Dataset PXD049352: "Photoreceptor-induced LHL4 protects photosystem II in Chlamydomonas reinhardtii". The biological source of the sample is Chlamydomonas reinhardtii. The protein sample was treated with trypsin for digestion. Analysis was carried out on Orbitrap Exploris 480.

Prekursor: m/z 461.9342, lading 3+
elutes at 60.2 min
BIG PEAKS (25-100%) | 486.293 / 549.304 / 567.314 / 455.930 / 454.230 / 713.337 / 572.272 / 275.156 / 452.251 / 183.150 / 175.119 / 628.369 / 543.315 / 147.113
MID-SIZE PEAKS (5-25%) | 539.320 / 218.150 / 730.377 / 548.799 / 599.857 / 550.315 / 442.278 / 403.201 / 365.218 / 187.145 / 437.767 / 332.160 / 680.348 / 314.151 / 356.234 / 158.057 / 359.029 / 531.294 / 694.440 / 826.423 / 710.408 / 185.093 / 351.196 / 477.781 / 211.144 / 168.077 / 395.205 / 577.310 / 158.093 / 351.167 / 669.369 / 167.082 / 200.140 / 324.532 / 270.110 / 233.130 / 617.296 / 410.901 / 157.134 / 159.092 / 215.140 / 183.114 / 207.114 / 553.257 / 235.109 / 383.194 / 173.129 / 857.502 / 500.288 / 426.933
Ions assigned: 158.093 is a2, 168.077 is b2-H2O, 175.119 is y1, 356.234 is y6^2, 395.205 is b4-H2O, 437.767 is y7^2, 442.278 is y4, 455.930 is precursor-H2O^3, 477.781 is y8-NH3^2, 486.293 is y8^2, 543.315 is y9^2, 599.857 is y10^2, 628.369 is y11^2, 694.440 is y6-NH3, 857.502 is y7-NH3
Candidate: QGLNPYLRPLGR
ID confidence: almost certain, 99%
Molecular formula: C62H102N20O16 | Error: +1.8 ppm | Matched intensity: 30% | Cleavages seen: 8 of 11 | Precursor neutral mass: 1382.781 Da | Order taken from the database: L7-R8, P9-G11